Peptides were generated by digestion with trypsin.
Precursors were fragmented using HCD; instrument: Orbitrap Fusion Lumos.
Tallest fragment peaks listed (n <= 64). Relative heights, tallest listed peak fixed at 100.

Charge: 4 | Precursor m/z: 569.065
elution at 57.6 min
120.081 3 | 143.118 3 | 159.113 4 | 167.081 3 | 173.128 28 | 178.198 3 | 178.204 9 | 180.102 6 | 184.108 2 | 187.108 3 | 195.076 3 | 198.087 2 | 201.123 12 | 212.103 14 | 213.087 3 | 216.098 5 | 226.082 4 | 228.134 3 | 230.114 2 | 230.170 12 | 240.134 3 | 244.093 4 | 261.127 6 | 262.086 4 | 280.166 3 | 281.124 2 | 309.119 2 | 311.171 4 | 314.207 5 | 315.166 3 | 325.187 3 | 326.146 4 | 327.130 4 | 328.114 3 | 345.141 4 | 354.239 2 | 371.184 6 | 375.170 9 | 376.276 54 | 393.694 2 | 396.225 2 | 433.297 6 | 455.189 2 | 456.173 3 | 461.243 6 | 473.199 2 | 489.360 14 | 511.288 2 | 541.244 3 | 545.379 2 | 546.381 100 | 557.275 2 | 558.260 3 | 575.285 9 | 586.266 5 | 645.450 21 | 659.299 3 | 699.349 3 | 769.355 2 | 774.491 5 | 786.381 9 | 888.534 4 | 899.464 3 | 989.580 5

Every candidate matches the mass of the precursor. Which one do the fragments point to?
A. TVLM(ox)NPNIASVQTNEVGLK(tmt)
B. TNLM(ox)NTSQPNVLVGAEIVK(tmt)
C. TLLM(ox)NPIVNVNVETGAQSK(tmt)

A
The b and y ions that match come to 13 for A, 2 for B and 1 for C.

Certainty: 99%
Fragment ions:
  159.113 internal SV-28
  173.128 a2
  184.108 internal NP-28
  187.108 internal SV
  198.087 internal TN-18
  201.123 b2
  212.103 internal NP
  216.098 internal TN
  226.082 internal NE-18
  228.134 internal NI
  230.114 internal QT
  230.170 tag ion
  244.093 internal NE
  261.127 internal LM(ox)
  262.086 internal M(ox)N
  314.207 b3
  315.166 internal SVQ
  325.187 internal PNI
  326.146 internal NPN
  327.130 internal TNE-18
  345.141 internal TNE
  375.170 internal LM(ox)N
  376.276 y1
  396.225 internal PNIA
  461.243 b4
  473.199 internal QTNE
  489.360 y2
  511.288 b5-64
  546.381 y3
  557.275 b5-18
  558.260 b5-17
  575.285 b5
  645.450 y4
  769.355 b7-17
  774.491 y5
  786.381 b7
  888.534 y6
  899.464 b8
  989.580 y7